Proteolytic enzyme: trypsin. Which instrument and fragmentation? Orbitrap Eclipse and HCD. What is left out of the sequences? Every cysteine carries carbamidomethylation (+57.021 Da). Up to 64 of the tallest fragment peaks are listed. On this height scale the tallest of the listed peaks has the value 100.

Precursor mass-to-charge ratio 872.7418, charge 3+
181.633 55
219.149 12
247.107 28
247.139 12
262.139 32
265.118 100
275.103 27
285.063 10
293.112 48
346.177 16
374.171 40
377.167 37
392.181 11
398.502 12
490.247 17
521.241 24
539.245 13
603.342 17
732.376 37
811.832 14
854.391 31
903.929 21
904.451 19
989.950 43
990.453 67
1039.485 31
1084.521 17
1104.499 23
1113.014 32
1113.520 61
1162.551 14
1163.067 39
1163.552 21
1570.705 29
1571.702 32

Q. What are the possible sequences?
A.
* EYVFVGDVHGNYDEFIELIDDK, probability 99%

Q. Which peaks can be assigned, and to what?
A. 262.139 (y2 +DK) | 377.167 (y3 +D) | 490.247 (y4 +I) | 603.342 (y5 +L) | 732.376 (y6 +E) | 1570.705 (y13) | 854.391 (y14²⁺ +H) | 903.929 (y15²⁺ +V) | 989.950 (y17²⁺ +GD) | 1039.485 (y18²⁺ +V) | 1113.014 (y19²⁺ +F) | 1162.551 (y20²⁺ +V) | 293.112 (b2 +EY) | 392.181 (b3 +V) | 539.245 (b4 +F) | 1104.499 (y19-NH3²⁺) | 275.103 (b2-H2O) | 374.171 (b3-H2O) | 521.241 (b4-H2O) | 265.118 (a2) | 990.453 (y17²⁺ isotope) | 1113.520 (y19²⁺ isotope) | 1571.702 (y13 isotope)

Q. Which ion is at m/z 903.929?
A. For m/z 903.929, the assignment is y15²⁺: the last 15 residues (VHGNYDEFIELIDDK), charge 2+.

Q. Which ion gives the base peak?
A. The ion observed at m/z 265.118 is a2. It represents the first 2 residues (EY), charge 1+, minus CO.

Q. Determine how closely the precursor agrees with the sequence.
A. Expected m/z 872.7429; deviation -1.2 ppm.

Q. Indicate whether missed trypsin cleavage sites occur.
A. None.